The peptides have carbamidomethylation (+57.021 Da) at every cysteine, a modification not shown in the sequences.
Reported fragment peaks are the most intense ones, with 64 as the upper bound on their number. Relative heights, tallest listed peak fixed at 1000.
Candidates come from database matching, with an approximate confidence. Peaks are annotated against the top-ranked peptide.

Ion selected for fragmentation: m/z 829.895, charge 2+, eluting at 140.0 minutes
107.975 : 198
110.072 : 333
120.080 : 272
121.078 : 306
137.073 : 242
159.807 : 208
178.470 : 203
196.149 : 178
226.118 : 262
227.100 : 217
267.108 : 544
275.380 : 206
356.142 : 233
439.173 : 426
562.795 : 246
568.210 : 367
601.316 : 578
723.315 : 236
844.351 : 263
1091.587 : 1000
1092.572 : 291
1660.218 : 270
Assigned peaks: y5 = 601.316 | y9 = 1091.587 | b3 +WDH = 439.173 | b4 +E = 568.210 | int EP = 227.100 | int HE = 267.108 | imm H = 110.072 | imm F = 120.080
Ranking: {"WDHEPFFVPEEVK": 0.90}
PTMs: none
Chemical formula: C80H107N17O22
Theoretical neutral mass: 1657.7777 Da
Share of listed intensity explained: 53%
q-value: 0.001
Protein match: transketolase (LOC112282252, A0A2K1KHY8)
Protein positions: 366-378
Residues whose order the peaks leave open: W1-H3, P5-V8, P9-K13

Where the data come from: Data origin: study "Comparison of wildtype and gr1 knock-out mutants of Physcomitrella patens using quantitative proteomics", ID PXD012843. Sample organism: Physcomitrium patens. Sample details: material: protonema; treatment: low light; mixed genotypes: wild type background (plastid roGFP2 sensor line) and gr1 knockout. Protease for the digest: trypsin. Mass spectrometer Q Exactive, fragmentation HCD.